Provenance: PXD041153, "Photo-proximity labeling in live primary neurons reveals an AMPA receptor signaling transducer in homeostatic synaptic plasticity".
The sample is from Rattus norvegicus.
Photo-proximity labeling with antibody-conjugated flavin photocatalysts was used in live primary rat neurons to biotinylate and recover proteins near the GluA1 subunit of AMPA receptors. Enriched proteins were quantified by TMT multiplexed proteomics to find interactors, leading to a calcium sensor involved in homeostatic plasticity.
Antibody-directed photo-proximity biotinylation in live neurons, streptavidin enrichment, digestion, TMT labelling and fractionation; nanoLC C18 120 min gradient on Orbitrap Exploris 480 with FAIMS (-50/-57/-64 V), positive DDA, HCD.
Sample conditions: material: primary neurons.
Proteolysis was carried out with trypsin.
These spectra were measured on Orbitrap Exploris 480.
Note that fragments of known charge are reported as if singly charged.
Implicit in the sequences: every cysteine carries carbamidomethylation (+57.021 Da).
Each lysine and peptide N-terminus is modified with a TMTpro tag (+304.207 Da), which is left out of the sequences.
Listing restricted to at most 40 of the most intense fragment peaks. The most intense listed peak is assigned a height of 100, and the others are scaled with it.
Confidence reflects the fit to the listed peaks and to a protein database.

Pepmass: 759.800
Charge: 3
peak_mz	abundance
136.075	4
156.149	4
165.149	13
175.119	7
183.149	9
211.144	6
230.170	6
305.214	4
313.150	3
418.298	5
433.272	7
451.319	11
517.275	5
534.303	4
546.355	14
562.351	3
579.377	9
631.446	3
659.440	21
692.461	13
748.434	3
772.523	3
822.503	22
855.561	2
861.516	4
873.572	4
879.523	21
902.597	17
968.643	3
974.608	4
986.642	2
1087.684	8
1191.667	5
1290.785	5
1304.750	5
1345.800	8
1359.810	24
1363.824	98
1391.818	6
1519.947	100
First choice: LQLYGPTNIAPIIQK [99%]
Modified residues: only the fixed ones | Chemical formula: C94[13C]14H179N21[15N]4O27 | Theoretical neutral mass: 2276.3753 Da | Matched intensity: 33% | Bond coverage: 11 of 14 | Taxon: Rattus norvegicus | Measured neutral mass: 2276.378 Da | Residues the ladder does not order: P6-N8, P11-I12
Labelled peaks: 451.319 -> y1 +K, 579.377 -> y2 +Q, 692.461 -> y3 +I, 902.597 -> y5 +PI, 418.298 -> b1 +L, 546.355 -> b2 +Q, 659.440 -> b3 +L, 822.503 -> b4 +Y, 879.523 -> b5 +G, 1191.667 -> b8 +PTN, 1304.750 -> b9 +I, 562.351 -> y2-17, 861.516 -> b5-18, 631.446 -> a3, 313.150 -> int. PTN, 136.075 -> Y immonium, 305.214 -> cleaved tag